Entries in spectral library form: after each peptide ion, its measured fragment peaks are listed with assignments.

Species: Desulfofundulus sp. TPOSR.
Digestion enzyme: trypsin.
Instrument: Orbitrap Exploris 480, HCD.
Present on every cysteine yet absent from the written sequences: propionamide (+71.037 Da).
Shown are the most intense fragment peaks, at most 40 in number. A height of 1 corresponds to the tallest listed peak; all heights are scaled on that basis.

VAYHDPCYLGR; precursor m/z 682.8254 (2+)
110.072:0.26 Imm-H
129.103:0.07
136.076:0.19 Imm-Y
143.118:0.06 a2+
147.114:0.03
171.114:0.06 b2+
175.120:0.05 y1+
232.142:0.04 y2+
253.094:0.19 int(HD)
273.137:0.03 int(YH-CO)
284.106:0.03
301.130:0.10 int(YH)
368.231:0.04
416.158:0.15 int(YHD)
443.240:0.09 a4+
471.237:0.05 b4+
487.194:0.03 int(AYHD)
513.225:0.03
516.242:0.26 y8++
537.246:0.02
555.251:0.03
586.264:0.17 b5+
597.775:0.12 y9++
598.277:0.14 y9++ 13C
619.356:0.06
633.289:0.10 y10++
633.795:0.10 y10++ 13C
647.311:0.06
665.338:0.11
674.342:0.14
708.352:0.03
762.362:0.03 y6-NH3+
779.391:1.00 y6+
780.560:0.03
894.416:0.30 y7+
1031.484:0.09 y8+
1032.474:0.08
1105.498:0.03
1194.531:0.06 y9+
1265.588:0.03 y10+
Chance of being right: 99%

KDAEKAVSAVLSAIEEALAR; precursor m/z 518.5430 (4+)
102.055:0.42 Imm-E
129.103:0.10
157.134:0.07 int(AI-CO)
175.120:0.23 y1+
185.129:0.07 int(AI)
229.131:0.06 y2-NH3+
241.085:0.06 int(EE-H2O)
243.135:0.07 int(IE)
246.157:0.28 y2+
258.146:0.09 int(EK)
259.093:0.09 int(EE)
359.242:0.35 y3+
401.229:0.07 y7++
430.279:0.56 y4+
436.747:0.06 y8++
450.745:0.09 b9++
476.251:0.06
476.752:0.07
486.280:0.18
500.281:0.14 b10++
507.286:0.06
512.270:0.06
542.309:0.06
542.821:0.11
556.823:0.14 b11++
559.322:0.87 y5+
577.828:0.07 y11-NH3++
586.330:0.07
591.334:0.23 b12-H2O++
600.335:0.09 b12++
626.852:0.12 b13-H2O++
627.354:0.13 b13-H2O++ 13C
635.858:0.21 b13++
670.360:0.24 y6-H2O+
688.364:1.00 y6+
742.414:0.07 b7+
801.449:0.12 y7+
900.477:0.08 b9+
999.559:0.12 b10+
1140.608:0.06
Chance of being right: 99%

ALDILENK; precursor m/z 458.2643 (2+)
101.072:0.04
110.072:0.03
129.066:0.09
129.103:0.12 y1-H2O+
130.087:0.03 y1-NH3+
141.067:0.02
147.113:0.08 y1+
155.082:0.03
157.134:1.00 a2+
175.120:0.03
185.129:0.29 b2+
200.104:0.03
201.124:0.12 int(LD-CO)
226.120:0.04
229.121:0.13 int(LD)
243.135:0.05 int(LE)
244.131:0.05 y2-NH3+
260.199:0.03
261.157:0.28 y2+
300.157:0.21 b3+
337.151:0.03
342.203:0.09 int(LDI)
355.162:0.02
358.163:0.03
372.189:0.11 y3-H2O+
373.179:0.03
373.283:0.02
390.200:0.13 y3+
471.244:0.05 int(DILE)
503.284:0.29 y4+
601.377:0.13
616.368:0.20 y5+
647.309:0.02
714.374:0.05 y6-NH3+
715.424:0.05
716.417:0.04
731.397:0.77 y6+
786.458:0.02
843.482:0.03
844.479:0.08 y7+
Chance of being right: 99%